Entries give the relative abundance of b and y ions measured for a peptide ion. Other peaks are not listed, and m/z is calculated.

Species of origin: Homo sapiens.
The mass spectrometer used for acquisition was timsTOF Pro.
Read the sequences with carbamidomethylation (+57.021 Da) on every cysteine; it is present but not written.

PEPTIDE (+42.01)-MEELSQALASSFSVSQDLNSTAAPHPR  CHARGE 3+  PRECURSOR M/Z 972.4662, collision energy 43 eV
303.101 | 0.65 <b2>
432.144 | 0.75 <b3>
506.283 | 0.62 <y4>
545.228 | 0.93 <b4>
632.260 | 0.48 <b5>
648.358 | 0.75 <y6>
749.405 | 0.97 <y7>
760.318 | 0.48 <b6>
790.395 | 0.18 <y15++>
831.355 | 1.00 <b7>
907.445 | 0.17 <y17++>
950.961 | 0.58 <y18++>
1015.477 | 0.77 <b9>
1043.022 | 0.99 <y20++>
1078.540 | 0.44 <y21++>
1142.569 | 0.49 <y22++>
1178.591 | 0.35 <y11>
1186.085 | 0.46 <y23++>
1579.782 | 0.34 <y15>

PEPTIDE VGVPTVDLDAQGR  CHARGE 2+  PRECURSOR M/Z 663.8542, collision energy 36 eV
360.199 | 0.76 <y3>
431.236 | 0.26 <y4>
546.263 | 0.58 <y5>
659.347 | 0.59 <y6>
774.374 | 0.44 <y7>
873.442 | 0.35 <y8>
974.490 | 0.51 <y9>
1071.543 | 1.00 <y10>

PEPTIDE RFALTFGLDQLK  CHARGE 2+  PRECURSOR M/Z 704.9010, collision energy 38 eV
260.197 | 0.91 <y2>
375.214 | 0.70 <b3>
388.255 | 0.65 <y3>
488.298 | 0.31 <b4>
503.282 | 0.36 <y4>
589.346 | 1.00 <b5>
673.388 | 0.41 <y6>
736.414 | 0.45 <b6>
793.436 | 0.08 <b7>
1021.547 | 0.50 <b9>
1149.605 | 0.09 <b10>

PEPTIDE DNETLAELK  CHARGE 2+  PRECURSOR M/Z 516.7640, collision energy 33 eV
260.197 | 0.99 <y2>
359.120 | 0.89 <b3>
389.239 | 0.65 <y3>
460.277 | 0.90 <y4>
573.361 | 1.00 <y5>
644.289 | 0.92 <b6>
674.408 | 0.99 <y6>
803.451 | 0.68 <y7>
886.415 | 0.09 <b8>

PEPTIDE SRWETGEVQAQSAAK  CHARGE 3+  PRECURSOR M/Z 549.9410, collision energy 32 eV
359.169 | 0.32 <b6++>
376.219 | 0.67 <y4>
423.691 | 0.27 <b7++>
504.278 | 0.53 <y5>
559.262 | 0.51 <b4>
575.315 | 0.89 <y6>
660.310 | 0.44 <b5>
703.373 | 0.25 <y7>
717.331 | 1.00 <b6>
802.442 | 0.56 <y8>
846.374 | 0.41 <b7>
945.442 | 0.59 <b8>
988.506 | 0.61 <y10>

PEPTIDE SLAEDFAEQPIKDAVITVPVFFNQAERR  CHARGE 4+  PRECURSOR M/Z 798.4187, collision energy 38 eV
401.203 | 0.24 <b4>
516.230 | 0.05 <b5>
531.300 | 0.64 <y4>
632.333 | 0.65 <y10++>
732.391 | 0.39 <y12++>
758.370 | 0.63 <b14++>
773.401 | 0.65 <y6>
788.933 | 0.50 <y13++>
838.468 | 0.41 <y14++>
873.986 | 0.35 <y15++>
931.500 | 1.00 <y16++>
991.437 | 0.34 <b9>
995.547 | 0.40 <y17++>
1100.615 | 0.27 <y19++>
1164.645 | 0.58 <y20++>
1166.607 | 0.30 <y9>
1229.166 | 0.30 <y21++>
1508.774 | 0.20 <b27++>

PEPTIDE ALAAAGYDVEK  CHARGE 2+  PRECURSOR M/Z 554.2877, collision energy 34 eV
256.166 | 0.31 <b3>
276.155 | 0.37 <y2>
327.203 | 0.20 <b4>
375.224 | 0.21 <y3>
398.240 | 0.09 <b5>
455.261 | 0.10 <b6>
490.251 | 0.44 <y4>
653.314 | 0.26 <y5>
710.336 | 0.93 <y6>
781.373 | 1.00 <y7>
852.410 | 0.57 <y8>
923.447 | 0.91 <y9>
1036.531 | 0.06 <y10>

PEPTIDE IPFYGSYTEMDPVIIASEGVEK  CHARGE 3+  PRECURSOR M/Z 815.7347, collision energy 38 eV
432.245 | 1.00 <y4>
521.276 | 0.28 <b4>
561.288 | 0.28 <y5>
571.327 | 0.85 <y11++>
578.297 | 0.15 <b5>
648.320 | 0.68 <y6>
665.329 | 0.59 <b6>
719.357 | 0.57 <y7>
809.406 | 0.72 <y15++>
828.393 | 0.40 <b7>
832.441 | 0.65 <y8>
929.440 | 0.67 <b8>
945.525 | 0.49 <y9>
1058.483 | 0.51 <b9>
1141.646 | 0.43 <y11>
1189.523 | 0.44 <b10>
1304.550 | 0.09 <b11>

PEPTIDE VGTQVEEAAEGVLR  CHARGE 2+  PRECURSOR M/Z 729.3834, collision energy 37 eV
288.203 | 0.68 <y2>
386.203 | 0.81 <b4>
444.293 | 0.94 <y4>
485.272 | 1.00 <b5>
573.336 | 0.61 <y5>
614.314 | 0.66 <b6>
644.373 | 0.62 <y6>
715.410 | 0.53 <y7>
844.452 | 0.52 <y8>
885.431 | 0.48 <b9>
973.495 | 0.90 <y9>
1072.563 | 0.38 <y10>

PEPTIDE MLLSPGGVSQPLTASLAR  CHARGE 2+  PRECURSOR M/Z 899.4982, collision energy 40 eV
245.132 | 0.59 <b2>
358.216 | 0.53 <b3>
445.248 | 0.70 <b4>
446.272 | 0.86 <y4>
517.309 | 0.61 <y5>
542.301 | 0.46 <b5>
599.322 | 0.08 <b6>
618.357 | 0.21 <y6>
755.412 | 0.38 <b8>
828.494 | 1.00 <y8>
956.552 | 0.58 <y9>
970.503 | 0.53 <b10>
1043.584 | 0.22 <y10>
1199.674 | 0.35 <y12>
1256.696 | 0.41 <y13>
1353.749 | 0.40 <y14>
1440.781 | 0.21 <y15>

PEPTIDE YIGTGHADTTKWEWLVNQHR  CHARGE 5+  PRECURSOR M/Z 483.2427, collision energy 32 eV
220.622 | 0.06 <y3++>
383.720 | 1.00 <y6++>
435.224 | 0.72 <b4>
440.236 | 0.84 <y3>
554.279 | 0.65 <y4>
629.304 | 0.56 <b6>
653.348 | 0.57 <y5>
700.341 | 0.06 <b7>
766.432 | 0.42 <y6>
1081.554 | 0.53 <y8>

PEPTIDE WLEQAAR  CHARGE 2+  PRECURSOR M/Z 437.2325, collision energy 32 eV
300.171 | 0.98 <b2>
317.193 | 0.73 <y3>
445.252 | 0.59 <y4>
557.272 | 0.80 <b4>
574.294 | 0.65 <y5>
687.378 | 1.00 <y6>
699.346 | 0.85 <b6>